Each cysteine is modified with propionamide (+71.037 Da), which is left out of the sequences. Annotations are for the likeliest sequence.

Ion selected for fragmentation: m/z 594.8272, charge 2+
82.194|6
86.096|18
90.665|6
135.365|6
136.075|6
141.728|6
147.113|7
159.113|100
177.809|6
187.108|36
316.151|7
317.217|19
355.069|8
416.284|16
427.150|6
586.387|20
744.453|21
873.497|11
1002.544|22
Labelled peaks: immonium L/I 86.096; y1 147.113; a2 159.113; b2 187.108; b3 316.151; y3 317.217; y4 416.284; y6 586.387; y8 744.453; y9 873.497; y10 1002.544
Likeliest peptide: SVEESAGLVGLK, confident, 99%
Molecular formula: C51H89N13O19
Intensity explained: 85%
Bonds covered: 7 of 11
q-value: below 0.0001
Source protein: Protein FMC1 homolog (FMC1, Q3SZA2)
Organism: Bos taurus
Stretches of unproven order: S1-V2, S5-A6, G7-L8, G10-L11

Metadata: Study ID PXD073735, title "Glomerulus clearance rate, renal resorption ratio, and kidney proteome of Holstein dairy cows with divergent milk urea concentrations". The sample was taken from Bos taurus. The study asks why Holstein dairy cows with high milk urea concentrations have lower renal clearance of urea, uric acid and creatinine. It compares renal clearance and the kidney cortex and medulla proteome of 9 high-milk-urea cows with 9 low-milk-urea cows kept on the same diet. Sample details: strain: German Holstein; material: kidney cortex and medulla; medium: total mixed ration, 15% crude protein. Digestion protease: trypsin. Acquired on Q Exactive HF.